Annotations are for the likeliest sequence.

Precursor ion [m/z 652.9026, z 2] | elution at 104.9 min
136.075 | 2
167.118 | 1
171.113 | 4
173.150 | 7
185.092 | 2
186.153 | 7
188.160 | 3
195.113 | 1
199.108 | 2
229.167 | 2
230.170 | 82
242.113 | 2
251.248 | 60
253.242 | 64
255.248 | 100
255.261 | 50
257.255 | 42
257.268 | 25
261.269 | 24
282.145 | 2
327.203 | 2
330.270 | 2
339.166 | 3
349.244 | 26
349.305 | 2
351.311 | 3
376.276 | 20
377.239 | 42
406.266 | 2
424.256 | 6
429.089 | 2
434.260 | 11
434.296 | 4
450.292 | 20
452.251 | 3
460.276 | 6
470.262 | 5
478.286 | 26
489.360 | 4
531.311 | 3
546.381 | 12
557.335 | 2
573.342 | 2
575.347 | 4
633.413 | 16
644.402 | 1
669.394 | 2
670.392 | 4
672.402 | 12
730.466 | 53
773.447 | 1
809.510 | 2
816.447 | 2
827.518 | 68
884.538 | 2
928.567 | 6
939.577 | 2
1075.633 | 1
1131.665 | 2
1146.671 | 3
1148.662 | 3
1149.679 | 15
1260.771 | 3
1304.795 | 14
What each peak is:
ion	m/z
y1 +K(+229.16)	376.276
y2 +L	489.360
y3 +G	546.381
y4 +S	633.413
y5 +P	730.466
y6 +P	827.518
y7 +T	928.567
b1 +(+229.16)-F	377.239
b2 +T	478.286
b6	816.447
y6-H2O	809.510
b2-H2O	460.276
a1	349.244
a2	450.292
p	1304.795
internal PSG	242.113
internal PPS	282.145
internal PPSG	339.166
internal PPSGL	452.251
tag ion	230.170
Leading candidate: (+229.16)-FTPPSGLK(+229.16)
Match probability: 0.99
Mods: a TMT 6/10/11-plex tag on the N-terminus and a TMT 6/10/11-plex tag on K8
Formula: C56[13C]8H103N11[15N]2O15
Monoisotopic mass: 1303.7906 Da
Mass error: +0.1 ppm
Matched intensity: 45%
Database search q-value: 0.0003
Source protein: Zgc:162396 (A0A3Q2EH43)
Residues: 20-27
Order not shown by the fragments: none

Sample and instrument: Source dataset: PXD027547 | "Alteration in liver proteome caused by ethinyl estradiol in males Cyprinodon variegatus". Source species: Cyprinodon variegatus. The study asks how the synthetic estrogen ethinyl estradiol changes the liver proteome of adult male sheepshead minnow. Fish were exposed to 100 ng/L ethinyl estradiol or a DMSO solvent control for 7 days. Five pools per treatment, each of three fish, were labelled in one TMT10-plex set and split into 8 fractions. Peptides were produced with trypsin as the protease. Data acquired on LTQ Orbitrap Elite.